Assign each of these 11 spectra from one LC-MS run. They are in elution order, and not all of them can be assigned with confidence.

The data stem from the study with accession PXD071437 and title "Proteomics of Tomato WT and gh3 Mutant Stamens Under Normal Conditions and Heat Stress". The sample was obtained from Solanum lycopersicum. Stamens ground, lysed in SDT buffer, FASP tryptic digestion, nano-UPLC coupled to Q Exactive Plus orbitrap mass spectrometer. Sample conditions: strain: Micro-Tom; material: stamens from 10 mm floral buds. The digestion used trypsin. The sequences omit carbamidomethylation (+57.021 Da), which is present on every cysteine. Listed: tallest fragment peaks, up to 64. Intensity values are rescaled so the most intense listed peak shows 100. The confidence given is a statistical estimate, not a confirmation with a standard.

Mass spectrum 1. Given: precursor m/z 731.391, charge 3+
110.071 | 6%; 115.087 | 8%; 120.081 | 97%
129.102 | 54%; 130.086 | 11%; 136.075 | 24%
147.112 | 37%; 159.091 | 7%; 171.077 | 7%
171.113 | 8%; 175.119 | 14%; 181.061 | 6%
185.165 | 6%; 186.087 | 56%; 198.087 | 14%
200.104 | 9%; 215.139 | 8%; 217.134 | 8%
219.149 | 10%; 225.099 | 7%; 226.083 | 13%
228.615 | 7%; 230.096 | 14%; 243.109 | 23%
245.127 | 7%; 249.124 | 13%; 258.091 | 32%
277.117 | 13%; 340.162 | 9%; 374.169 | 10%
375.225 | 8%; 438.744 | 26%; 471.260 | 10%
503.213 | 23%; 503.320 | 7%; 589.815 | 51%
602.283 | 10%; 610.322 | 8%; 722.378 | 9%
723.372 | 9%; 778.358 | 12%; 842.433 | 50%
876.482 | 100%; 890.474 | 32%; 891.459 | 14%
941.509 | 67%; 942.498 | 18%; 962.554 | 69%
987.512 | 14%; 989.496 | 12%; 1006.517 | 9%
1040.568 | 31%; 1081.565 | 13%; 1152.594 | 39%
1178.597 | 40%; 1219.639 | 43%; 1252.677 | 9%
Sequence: GSNSKPLTGVVFEPFEEVKK (prob. 0.90)
Calculated monoisotopic mass: 2191.1525 Da | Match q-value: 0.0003 | Protein: Ferritin (LOC101260346, A0A3Q7GLI0)
Peaks accounted for:
mz,ion
120.081,imm F
129.102,y1-H2O
130.086,y1-NH3
147.112,y1
228.615,b5-H2O++
374.169,int(FEP)
438.744,y7++
471.260,b10++
503.213,int(EPFE)
503.320,y4
602.283,int(PFEEV)
842.433,b9
876.482,y7
941.509,b10
987.512,y8-H2O
1040.568,b11
1152.594,y9

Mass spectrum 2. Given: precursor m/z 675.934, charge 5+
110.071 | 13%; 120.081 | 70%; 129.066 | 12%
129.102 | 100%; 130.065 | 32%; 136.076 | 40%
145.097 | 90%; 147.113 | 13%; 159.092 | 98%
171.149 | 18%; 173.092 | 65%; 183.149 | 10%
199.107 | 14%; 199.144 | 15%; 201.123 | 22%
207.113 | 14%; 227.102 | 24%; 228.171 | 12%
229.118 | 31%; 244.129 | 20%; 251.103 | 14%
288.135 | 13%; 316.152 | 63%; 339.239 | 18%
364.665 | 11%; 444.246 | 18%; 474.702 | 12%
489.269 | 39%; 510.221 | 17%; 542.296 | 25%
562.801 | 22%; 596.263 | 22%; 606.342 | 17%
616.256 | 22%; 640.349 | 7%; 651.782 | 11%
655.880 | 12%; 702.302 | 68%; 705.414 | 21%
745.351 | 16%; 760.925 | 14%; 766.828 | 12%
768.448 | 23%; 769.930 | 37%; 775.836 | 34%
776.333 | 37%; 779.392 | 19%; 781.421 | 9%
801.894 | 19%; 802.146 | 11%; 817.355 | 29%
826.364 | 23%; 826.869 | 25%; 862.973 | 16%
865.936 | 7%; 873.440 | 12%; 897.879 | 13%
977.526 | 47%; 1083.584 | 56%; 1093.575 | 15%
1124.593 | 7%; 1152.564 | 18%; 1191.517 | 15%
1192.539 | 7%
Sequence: TAAYGHFGRDDPDFTWEVVKPLKWDKPEA (prob. 0.99)
Calculated monoisotopic mass: 3374.6360 Da | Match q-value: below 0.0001
Peaks accounted for:
mz,ion
110.071,imm H
120.081,imm F
136.076,imm Y
145.097,a2
159.092,imm W
171.149,int(VV-CO)
173.092,b2
199.107,int(PE-CO)
199.144,int(VV)
201.123,int(EV-CO)
227.102,int(PE)
228.171,int(VK)
229.118,int(EV)
244.129,b3
288.135,int(TW)
316.152,y3
339.239,int(KPL)
364.665,y6-NH3++
444.246,y4
542.296,y9++
596.263,b11++
606.342,y10++
640.349,int(PLKWD)
655.880,y11++
702.302,b13++
705.414,y12++
745.351,y6
760.925,y13-H2O++
766.828,b14-H2O++
769.930,y13++
775.836,b14++
776.333,b14++ iso1
817.355,b15-H2O++
826.364,b15++
826.869,b15++ iso1
862.973,y14++
873.440,y7
1083.584,y9
1191.517,b11

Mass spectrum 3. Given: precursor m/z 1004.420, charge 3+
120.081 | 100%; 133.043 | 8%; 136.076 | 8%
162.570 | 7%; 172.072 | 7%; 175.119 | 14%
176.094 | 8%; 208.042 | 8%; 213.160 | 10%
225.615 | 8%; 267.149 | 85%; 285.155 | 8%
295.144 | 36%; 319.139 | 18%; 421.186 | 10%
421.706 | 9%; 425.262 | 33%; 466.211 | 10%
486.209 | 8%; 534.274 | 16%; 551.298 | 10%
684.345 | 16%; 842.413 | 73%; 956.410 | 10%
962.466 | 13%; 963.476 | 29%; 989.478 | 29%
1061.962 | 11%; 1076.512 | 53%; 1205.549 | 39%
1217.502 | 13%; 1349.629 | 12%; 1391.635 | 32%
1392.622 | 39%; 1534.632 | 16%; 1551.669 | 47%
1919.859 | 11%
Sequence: FFGNLM[+15.9949]DAGMCSICGEESFGTGSDHIR (prob. 0.60) or FFGNLMDAGM[+15.9949]CSICGEESFGTGSDHIR (prob. 0.30)
Protein: phosphoglucomutase (alpha-D-glucose-1,6-bisphosphate-dependent) (LOC101267885, A0A3Q7G087)
Peaks accounted for for the leading candidate:
mz,ion
120.081,imm F
133.043,imm C(cam)
172.072,int(GN)
175.119,y1
267.149,a2
285.155,int(GNL)
295.144,b2
319.139,int(FGN)
421.706,y8++
425.262,y3
466.211,b4
684.345,y6
842.413,y8
956.410,y17++
989.478,y9
1076.512,y10
1205.549,y11
1391.635,y13
1534.632,y14-NH3
1551.669,y14

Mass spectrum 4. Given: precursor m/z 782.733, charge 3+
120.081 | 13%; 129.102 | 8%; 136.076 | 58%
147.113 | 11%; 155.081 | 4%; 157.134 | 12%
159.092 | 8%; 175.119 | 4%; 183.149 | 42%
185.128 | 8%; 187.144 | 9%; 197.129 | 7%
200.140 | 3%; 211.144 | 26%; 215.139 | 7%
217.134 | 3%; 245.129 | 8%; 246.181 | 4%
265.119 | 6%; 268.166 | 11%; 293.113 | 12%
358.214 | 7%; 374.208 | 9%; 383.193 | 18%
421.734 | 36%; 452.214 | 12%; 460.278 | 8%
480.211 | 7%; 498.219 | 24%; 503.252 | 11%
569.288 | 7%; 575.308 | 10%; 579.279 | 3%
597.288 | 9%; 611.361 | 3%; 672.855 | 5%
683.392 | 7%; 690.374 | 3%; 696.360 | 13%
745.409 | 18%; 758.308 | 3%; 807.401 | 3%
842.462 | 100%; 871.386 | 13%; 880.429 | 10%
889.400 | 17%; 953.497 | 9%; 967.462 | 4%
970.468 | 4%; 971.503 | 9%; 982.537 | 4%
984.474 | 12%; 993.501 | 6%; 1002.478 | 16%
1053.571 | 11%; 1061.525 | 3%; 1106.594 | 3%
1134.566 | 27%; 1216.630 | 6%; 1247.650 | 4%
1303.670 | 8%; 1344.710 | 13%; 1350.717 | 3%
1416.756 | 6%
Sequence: ITAWNSDTLPIYEPGLDDVVK (prob. 0.99)
Calculated monoisotopic mass: 2345.1791 Da | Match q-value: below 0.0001 | Protein: UDP-glucose 6-dehydrogenase (LOC101263958, A0A3Q7F9B8)
Peaks accounted for:
mz,ion
129.102,y1-H2O
136.076,imm Y
147.113,y1
155.081,int(PG)
159.092,imm W
183.149,int(LP-CO)
187.144,a2
197.129,b2-H2O
211.144,int(LP)
215.139,b2
246.181,y2
265.119,int(YE-CO)
268.166,b3-H2O
293.113,int(YE)
374.208,int(PIY)
383.193,int(PGLD)
421.734,y8++
460.278,y4
498.219,int(PGLDD)
503.252,int(PIYE)
575.308,y5
597.288,int(PGLDDV)
672.855,y12++
745.409,y7
842.462,y8
871.386,b8-H2O
889.400,b8
953.497,y9-H2O
971.503,y9
984.474,b9-H2O
1134.566,y10
1247.650,y11
1344.710,y12

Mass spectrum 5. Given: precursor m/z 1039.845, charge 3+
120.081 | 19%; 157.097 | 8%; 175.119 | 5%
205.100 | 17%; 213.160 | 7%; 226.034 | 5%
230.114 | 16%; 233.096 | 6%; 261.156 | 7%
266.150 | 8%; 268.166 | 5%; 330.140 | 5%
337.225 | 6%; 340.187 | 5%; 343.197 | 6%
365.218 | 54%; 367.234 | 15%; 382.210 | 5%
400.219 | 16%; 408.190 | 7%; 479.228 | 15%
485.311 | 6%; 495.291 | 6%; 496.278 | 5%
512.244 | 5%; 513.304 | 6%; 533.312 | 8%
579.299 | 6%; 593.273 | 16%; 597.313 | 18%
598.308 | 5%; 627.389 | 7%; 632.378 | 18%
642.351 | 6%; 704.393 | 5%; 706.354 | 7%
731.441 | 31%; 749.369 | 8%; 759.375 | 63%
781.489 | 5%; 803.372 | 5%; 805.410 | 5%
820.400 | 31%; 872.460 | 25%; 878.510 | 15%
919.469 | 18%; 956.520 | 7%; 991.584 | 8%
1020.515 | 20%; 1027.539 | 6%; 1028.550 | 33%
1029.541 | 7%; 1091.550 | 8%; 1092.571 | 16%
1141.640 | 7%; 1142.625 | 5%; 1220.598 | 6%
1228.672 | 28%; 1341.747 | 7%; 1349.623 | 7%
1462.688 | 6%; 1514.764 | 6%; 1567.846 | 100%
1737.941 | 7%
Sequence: TMPPAVPAVVFLSGGQSEEEATVNLNAM[+15.9949]NK (prob. 0.90)
Calculated monoisotopic mass: 3116.5158 Da | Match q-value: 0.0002
Peaks accounted for:
mz,ion
120.081,imm F
205.100,a2
233.096,b2
261.156,y2
266.150,int(PPA)
268.166,int(PAV)
330.140,int(SGGQ)
365.218,int(PPAV)
367.234,int(VPAV)
408.190,y3
479.228,y4
533.312,int(PPAVPA)
579.299,b6-H2O
593.273,y5
597.313,b6
627.389,int(PAVVFL)
706.354,y6
803.372,y7-NH3
820.400,y7
919.469,y8
956.520,y9-CH4SO
1020.515,y9
1091.550,y10
1220.598,y11
1349.623,y12
Probably mixed in: TQLGLPELSLGVLPGSGGTQR, charge 2, m/z 1040.57; its peaks: y1 175.119, b2 230.114, b3 343.197, b4 400.219, b5 513.304, y8 759.375, y9 872.460, y11 1028.550, y12 1141.640, y13 1228.672, y14 1341.747, y16 1567.846, y18 1737.941

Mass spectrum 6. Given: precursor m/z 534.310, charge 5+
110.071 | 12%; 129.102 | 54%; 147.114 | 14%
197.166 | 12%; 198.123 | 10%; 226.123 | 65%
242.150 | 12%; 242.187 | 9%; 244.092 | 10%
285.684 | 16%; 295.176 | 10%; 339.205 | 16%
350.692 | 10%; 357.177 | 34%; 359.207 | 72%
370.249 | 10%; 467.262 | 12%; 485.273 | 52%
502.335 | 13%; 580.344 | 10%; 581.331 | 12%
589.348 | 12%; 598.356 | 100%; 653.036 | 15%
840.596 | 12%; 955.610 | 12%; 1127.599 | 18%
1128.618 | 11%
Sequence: KLQDILPQIIHQLGPDNLENLKK (prob. 0.90)
Calculated monoisotopic mass: 2666.5119 Da | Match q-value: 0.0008
Peaks accounted for:
mz,ion
110.071,imm H
129.102,y1-H2O
147.114,y1
242.150,int(LQ)
242.187,b2
244.092,int(QD)
339.205,int(LPQ)
357.177,int(LQD)
370.249,b3
467.262,b4-H2O
485.273,b4
502.335,y4
580.344,b5-H2O
581.331,b5-NH3
589.348,int(PQIIH)
598.356,b5
653.036,y17+++
1127.599,y10

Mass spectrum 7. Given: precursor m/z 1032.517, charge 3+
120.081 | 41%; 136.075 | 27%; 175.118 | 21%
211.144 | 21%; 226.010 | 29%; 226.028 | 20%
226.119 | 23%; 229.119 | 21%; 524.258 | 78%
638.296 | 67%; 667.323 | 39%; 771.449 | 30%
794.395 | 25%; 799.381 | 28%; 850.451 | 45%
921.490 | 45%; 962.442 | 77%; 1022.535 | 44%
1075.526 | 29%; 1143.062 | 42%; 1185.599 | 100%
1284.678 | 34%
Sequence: QWGVNVQPLSGSPANFEVYTAVLNPHDR (prob. 0.90)
Calculated monoisotopic mass: 3094.5261 Da | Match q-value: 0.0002 | Protein: Serine hydroxymethyltransferase (LOC101267301, A0A3Q7JDH2)
Peaks accounted for:
mz,ion
120.081,imm F
136.075,imm Y
175.118,y1
211.144,int(PL)
226.119,int(QP)
229.119,int(EV)
524.258,y4
638.296,y5
667.323,b6-NH3
794.395,b7-H2O
850.451,y7
921.490,y8
1022.535,b9
1185.599,y10
1284.678,y11

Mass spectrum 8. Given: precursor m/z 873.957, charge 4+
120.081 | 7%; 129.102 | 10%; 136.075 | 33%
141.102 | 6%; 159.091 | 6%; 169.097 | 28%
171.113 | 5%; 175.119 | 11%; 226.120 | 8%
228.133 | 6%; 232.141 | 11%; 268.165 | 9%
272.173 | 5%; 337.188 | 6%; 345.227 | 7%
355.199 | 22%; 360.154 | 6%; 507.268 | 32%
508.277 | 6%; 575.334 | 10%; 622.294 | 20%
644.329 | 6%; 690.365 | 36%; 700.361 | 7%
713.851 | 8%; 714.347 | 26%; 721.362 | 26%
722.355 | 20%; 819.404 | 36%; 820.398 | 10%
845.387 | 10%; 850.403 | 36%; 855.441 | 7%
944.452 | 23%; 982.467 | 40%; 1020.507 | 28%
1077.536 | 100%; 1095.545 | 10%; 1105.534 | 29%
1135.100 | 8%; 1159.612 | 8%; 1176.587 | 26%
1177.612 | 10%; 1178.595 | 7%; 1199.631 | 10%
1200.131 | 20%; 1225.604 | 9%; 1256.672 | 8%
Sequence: NKKPNTDSSLSNLLITKDEGLELYEDMVLGR (prob. 0.90)
Calculated monoisotopic mass: 3491.7818 Da | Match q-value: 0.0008 | Protein: Pyruvate dehydrogenase E1 component subunit alpha (LOC101256654, A0A3Q7JS72)
Peaks accounted for:
mz,ion
136.075,imm Y
171.113,int(GL)
175.119,y1
226.120,b2-NH3
228.133,int(NL)
232.141,y2
345.227,y3
575.334,y5
690.365,y6
700.361,b13++
819.404,y7
982.467,y8
1077.536,y9-H2O
1095.545,y9
1135.100,b21++
1199.631,b22++
1200.131,b22++ iso1

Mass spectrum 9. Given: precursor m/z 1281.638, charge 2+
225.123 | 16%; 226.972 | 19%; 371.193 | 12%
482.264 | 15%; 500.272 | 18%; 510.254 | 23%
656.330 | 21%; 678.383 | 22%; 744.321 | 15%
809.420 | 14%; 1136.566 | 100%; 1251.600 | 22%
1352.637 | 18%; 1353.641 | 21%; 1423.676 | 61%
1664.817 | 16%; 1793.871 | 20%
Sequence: ELDGIQIELQATDPTEMGLDVFK (prob. 0.90)
Calculated monoisotopic mass: 2561.2571 Da | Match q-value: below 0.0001 | Protein: ADF-H domain-containing protein (LOC101251888, A0A3Q7GNQ9)
Peaks accounted for:
mz,ion
225.123,b2-H2O
371.193,int(QIE)
510.254,b5-H2O
656.330,b6
678.383,y6
809.420,y7
1136.566,y10
1251.600,y11
1352.637,y12
1353.641,y12 iso1
1423.676,y13
1664.817,y15
1793.871,y16

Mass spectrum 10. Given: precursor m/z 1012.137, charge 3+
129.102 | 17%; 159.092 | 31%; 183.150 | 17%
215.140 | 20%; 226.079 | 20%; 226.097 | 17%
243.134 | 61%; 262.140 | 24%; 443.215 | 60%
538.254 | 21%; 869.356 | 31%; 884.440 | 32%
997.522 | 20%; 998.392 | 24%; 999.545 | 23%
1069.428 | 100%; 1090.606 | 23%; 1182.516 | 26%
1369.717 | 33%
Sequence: IEEAIEQAIQWLDANQLAESDEFEDK (prob. 0.90)
Calculated monoisotopic mass: 3033.4091 Da | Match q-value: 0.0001 | Protein: Uncharacterized protein (LOC101247151, A0A3Q7HZV3)
Peaks accounted for:
mz,ion
129.102,y1-H2O
159.092,imm W
215.140,a2
243.134,b2
262.140,y2
443.215,b4
538.254,y4
869.356,y7
884.440,b8
997.522,b9
998.392,y8
1069.428,y9
1182.516,y10

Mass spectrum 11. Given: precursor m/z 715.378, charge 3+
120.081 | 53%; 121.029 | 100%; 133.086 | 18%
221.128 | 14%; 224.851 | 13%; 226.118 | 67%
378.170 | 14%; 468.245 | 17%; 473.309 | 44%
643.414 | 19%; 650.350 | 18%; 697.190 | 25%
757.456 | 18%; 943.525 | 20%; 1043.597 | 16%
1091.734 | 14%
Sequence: GTPQIEVTFEVDANGILNVK (prob. 0.60)
Peaks accounted for:
mz,ion
120.081,imm F
468.245,int(PQIE)
473.309,y4
643.414,y6
757.456,y7
943.525,y9